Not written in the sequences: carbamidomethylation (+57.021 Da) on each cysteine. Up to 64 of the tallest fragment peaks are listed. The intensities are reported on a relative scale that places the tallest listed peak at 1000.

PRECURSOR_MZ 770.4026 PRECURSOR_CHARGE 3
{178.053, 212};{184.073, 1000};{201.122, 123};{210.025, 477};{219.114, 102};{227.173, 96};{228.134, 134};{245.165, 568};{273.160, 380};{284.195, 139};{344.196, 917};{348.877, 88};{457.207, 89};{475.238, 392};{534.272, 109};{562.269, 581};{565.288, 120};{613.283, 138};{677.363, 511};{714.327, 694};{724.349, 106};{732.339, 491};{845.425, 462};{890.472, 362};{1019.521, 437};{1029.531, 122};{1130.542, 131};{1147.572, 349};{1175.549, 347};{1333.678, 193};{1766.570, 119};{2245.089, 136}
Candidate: [Delta:H(2)C(2)]-VFAMSSTLISVQENVLCSAVK (prob. 40%)
Measured neutral mass: 2308.186 Da
Ion assignments: 344.196 b3 | 562.269 b5 | 245.165 a2 | 677.363 y6 | 732.339 b7-18 | 845.425 b8-18 | 1019.521 y9 | 475.238 b4 | 273.160 b2 | 890.472 y8 | 1147.572 y10 | 1333.678 y12 | 228.134 internal-VQ | 1130.542 y10-17 | 201.122 internal-IS | 565.288 y10-18(2+) | 534.272 a5 | 219.114 internal-FA | 227.173 internal-LI

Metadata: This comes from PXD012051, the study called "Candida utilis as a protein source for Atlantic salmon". The biological source of the sample is Salmo salar. Sample details: material: blood plasma. Digested with trypsin. These spectra were measured on Q Exactive.